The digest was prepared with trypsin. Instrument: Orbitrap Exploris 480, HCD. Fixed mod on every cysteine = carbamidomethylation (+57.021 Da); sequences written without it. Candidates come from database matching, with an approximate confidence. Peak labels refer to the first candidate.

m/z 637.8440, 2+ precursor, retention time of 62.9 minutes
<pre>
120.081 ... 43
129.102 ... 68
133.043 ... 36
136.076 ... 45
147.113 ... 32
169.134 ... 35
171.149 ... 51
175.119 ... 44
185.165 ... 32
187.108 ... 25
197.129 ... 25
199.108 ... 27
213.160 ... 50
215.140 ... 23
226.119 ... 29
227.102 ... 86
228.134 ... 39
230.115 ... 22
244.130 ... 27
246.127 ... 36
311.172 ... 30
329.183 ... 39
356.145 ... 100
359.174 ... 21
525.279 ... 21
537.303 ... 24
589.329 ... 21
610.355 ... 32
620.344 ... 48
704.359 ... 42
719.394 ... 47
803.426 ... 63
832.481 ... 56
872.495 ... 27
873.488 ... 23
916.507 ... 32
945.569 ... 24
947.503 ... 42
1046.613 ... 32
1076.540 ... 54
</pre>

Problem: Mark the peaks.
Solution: immonium C(cam) 133.043; a2 171.149; y1 175.119; b3 359.174; y5 589.329; y6 704.359; y7 803.426; y8 916.507; y9 1076.540

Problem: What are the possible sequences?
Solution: VVCLVDDSIVR
How sure: 99%

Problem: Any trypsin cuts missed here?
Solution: No.